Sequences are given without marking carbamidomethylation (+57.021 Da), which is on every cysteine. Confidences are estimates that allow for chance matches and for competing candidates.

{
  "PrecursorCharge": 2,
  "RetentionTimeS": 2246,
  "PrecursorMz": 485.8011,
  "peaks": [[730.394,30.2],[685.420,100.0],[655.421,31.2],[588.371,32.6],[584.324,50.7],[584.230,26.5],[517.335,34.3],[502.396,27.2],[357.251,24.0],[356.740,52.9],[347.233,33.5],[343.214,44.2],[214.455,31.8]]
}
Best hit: LATPAGLK[Lactyl]K
Confidence: 70%
Runners-up: LATPAGLKK[Lactyl], probability 20%
Protein match: DNA polymerase delta subunit 3 (POLD3, Q15054)
Protein's organism: Homo sapiens
Precursor neutral mass: 969.588 Da
Matched peaks for the first candidate:
343.21	y6++
347.23	y2+
517.34	y4+
588.37	y5+
685.42	y6+

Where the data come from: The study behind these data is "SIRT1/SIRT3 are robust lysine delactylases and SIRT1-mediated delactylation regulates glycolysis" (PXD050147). Biological source: Homo sapiens. Enzyme used for proteolysis: trypsin. Instrument and fragmentation method: Q Exactive HF, HCD.